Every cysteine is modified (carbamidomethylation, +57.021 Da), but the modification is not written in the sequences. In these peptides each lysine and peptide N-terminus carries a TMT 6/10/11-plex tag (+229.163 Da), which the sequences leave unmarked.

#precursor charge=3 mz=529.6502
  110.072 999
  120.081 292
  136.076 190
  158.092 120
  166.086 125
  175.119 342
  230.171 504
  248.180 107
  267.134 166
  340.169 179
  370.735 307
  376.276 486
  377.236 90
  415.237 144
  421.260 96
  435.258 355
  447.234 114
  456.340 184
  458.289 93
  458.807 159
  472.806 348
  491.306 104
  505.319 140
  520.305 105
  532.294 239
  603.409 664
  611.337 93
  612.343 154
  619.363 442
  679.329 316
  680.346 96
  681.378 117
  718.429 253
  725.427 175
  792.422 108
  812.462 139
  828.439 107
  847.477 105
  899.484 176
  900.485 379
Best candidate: ILFHEVNEK - confident, 99%
Modifications: only the fixed ones
Monoisotopic mass: 1585.9234 Da
Backbone bonds with an ion: 7 of 8
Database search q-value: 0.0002
Organism: Rattus norvegicus
Order not shown by the fragments: I1-L2
Identified fragments:
  376.276 y_1 +K
  505.319 y_2 +E
  619.363 y_3 +N
  718.429 y_4 +V
  847.477 y_5 +E
  456.340 b_2 +IL
  603.409 b_3 +F
  370.735 b_4 2+ +H
  435.258 b_5 2+ +E
  415.237 y_5-H2O 2+
  110.072 imm. H
  120.081 imm. F
  230.171 tag ion

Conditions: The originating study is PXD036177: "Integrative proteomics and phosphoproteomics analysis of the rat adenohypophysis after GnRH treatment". The sample was obtained from Rattus norvegicus. Sample details: material: adenohypophysis; multiplexed conditions: negative control and GnRH (gonadorelin) treated. The digesting enzyme was trypsin. These are HCD spectra acquired on Q Exactive HF.